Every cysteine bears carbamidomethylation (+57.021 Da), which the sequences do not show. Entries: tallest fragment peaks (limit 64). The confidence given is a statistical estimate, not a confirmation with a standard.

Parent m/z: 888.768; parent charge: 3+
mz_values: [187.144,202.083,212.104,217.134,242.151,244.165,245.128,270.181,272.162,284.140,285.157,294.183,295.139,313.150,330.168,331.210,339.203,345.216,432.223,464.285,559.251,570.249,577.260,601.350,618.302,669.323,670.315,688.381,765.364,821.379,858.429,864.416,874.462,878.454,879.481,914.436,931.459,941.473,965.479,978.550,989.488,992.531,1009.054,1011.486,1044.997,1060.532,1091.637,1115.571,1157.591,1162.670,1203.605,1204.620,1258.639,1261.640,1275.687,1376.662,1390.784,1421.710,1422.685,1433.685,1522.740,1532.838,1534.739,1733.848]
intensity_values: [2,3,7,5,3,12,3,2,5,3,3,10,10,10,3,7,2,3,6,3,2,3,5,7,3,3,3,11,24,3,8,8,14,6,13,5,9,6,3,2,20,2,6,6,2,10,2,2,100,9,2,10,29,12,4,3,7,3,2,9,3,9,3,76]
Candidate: VGLNSSEPFPNTYTPWWSHAVFK
Estimated confidence: 0.99
Formula: C127H174N30O34 | Monoisotopic mass: 2663.2809 Da | Share of listed intensity explained: 65% | Protein match: Very-long-chain 3-oxoacyl-CoA reductase (SMACR_01146, A0A8S8ZU05) | Protein's organism: Sordaria macrospora | Residues whose order the peaks leave open: V1-L3, N4-E7, P8-F9, P10-N11, A20-V21, F22-K23
Fragment annotation:
- 294.183: y2
- 464.285: y4
- 601.350: y5
- 688.381: y6
- 874.462: y7
- 1060.532: y8
- 1157.591: y9
- 1258.639: y10
- 1421.710: y11
- 1522.740: y12
- 1733.848: y14
- 989.488: y16++
- 270.181: b3
- 931.459: b9
- 858.429: y14-H2O++
- 1044.997: y17-H2O++
- 669.323: b7-H2O
- 670.315: b7-NH3
- 914.436: b9-NH3
- 1011.486: b10-NH3
- 202.083: NS internal
- 212.104: PN internal
- 217.134: PF-CO internal
- 245.128: PF internal
- 284.140: PW internal
- 285.157: GLN internal
- 295.139: PNT-H2O internal
- 313.150: PNT internal
- 577.260: PNTYT internal

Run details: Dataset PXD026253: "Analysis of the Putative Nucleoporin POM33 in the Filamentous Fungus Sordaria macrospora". The sample was sourced from Sordaria macrospora. Conditions of this sample: material: mycelium; medium: biomalt maize medium (BMM), liquid; time: 3 days growth; extract: anti-TagRFP-T pulldown, in-gel tryptic digest. Proteins were proteolysed with trypsin. Instrument of acquisition: Q Exactive HF. Processing: isotope clusters collapsed and converted to charge 1; other peaks left as measured.